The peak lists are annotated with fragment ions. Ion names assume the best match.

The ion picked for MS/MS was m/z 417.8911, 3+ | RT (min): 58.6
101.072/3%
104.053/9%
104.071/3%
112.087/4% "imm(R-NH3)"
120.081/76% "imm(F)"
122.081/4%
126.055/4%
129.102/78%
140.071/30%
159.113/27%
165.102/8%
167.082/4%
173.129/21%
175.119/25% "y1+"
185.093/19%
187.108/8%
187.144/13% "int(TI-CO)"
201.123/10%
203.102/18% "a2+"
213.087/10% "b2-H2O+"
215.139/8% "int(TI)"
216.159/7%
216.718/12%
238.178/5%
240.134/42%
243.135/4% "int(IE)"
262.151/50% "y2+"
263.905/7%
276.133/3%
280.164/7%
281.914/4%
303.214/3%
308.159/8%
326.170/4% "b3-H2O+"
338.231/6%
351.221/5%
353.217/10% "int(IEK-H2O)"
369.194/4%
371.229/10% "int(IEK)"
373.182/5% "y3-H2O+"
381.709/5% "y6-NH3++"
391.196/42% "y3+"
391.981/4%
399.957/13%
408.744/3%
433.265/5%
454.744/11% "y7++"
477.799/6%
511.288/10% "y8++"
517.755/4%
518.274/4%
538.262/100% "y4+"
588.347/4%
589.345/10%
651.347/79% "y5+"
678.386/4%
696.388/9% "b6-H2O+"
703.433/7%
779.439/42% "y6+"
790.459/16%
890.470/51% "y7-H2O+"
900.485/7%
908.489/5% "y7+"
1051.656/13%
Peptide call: ETIEKIFESR (confidence 99%)
Molecular formula: C55H90N14O19; Precursor mass error: +0.6 ppm; Share of listed intensity explained: 57%; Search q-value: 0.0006; Precursor neutral mass: 1250.651 Da

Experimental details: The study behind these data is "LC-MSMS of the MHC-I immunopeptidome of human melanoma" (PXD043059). Material from Homo sapiens was analysed. The sample: extract: MHC class I immunoprecipitated peptides. A protease was not used on the sample before the peptides were measured. Instrument of acquisition: orbitrap.